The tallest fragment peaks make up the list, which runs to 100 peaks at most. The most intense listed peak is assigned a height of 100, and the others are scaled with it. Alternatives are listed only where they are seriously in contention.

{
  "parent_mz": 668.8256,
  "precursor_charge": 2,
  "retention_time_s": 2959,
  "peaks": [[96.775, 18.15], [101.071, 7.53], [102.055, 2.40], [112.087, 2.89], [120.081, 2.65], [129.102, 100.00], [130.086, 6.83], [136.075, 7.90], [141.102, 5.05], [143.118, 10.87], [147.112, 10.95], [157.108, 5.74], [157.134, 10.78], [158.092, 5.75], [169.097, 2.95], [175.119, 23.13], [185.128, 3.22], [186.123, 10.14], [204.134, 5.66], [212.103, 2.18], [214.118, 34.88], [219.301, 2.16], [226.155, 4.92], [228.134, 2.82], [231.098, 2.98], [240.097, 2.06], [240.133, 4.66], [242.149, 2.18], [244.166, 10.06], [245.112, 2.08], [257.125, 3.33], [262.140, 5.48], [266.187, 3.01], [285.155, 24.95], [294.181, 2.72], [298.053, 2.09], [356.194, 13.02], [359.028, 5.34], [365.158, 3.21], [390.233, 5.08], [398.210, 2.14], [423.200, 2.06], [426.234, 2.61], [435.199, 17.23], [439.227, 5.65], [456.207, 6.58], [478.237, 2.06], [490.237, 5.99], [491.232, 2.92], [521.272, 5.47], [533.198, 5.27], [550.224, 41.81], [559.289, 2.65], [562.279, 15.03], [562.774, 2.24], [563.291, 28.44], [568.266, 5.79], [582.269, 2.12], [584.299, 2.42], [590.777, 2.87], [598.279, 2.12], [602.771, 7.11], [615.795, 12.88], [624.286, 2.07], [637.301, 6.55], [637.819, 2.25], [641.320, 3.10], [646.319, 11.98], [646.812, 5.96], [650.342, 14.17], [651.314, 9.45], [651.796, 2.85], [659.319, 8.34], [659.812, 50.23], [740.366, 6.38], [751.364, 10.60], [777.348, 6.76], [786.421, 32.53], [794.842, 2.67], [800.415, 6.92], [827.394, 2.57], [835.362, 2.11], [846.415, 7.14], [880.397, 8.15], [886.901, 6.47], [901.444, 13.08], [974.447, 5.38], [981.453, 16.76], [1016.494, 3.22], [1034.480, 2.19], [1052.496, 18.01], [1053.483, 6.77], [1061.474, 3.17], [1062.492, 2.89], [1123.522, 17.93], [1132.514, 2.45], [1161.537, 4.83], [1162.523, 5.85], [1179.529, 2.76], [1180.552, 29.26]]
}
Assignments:
imm. E: 102.055
a1: 129.102
y1-17: 130.086
y1: 147.112
a2: 186.123
b2: 214.118
TE internal: 231.098
y2-17: 245.112
y2: 262.140
b3: 285.155
b4: 356.194
y3: 390.233
b5-18: 439.227
y8(2+): 491.232
y4: 521.272
b6-18: 568.266
y11-17(2+): 582.269
y11(2+): 590.777
p-18(2+): 659.812
y6: 751.364
y7: 880.397
y8: 981.453
y9-18: 1034.480
y9: 1052.496
y10: 1123.522
y11-18: 1162.523
y11: 1180.552
Possible identities:
1. [+57.0215]-VGAATETEMKDK [0.85]
Modifications: carbamidomethylation on the N-terminus; Molecular formula: C54H93N15O22S; Matched intensity: 44%; Bond coverage: 10 of 11; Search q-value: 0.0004; Neutral mass: 1335.637 Da

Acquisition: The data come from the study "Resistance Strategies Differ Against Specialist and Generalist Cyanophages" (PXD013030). Experimental condition: organism: Synechococcus; treatment: cyanophage infection. enzyme=trypsin. Fragment spectra were generated by HCD and measured on Q Exactive.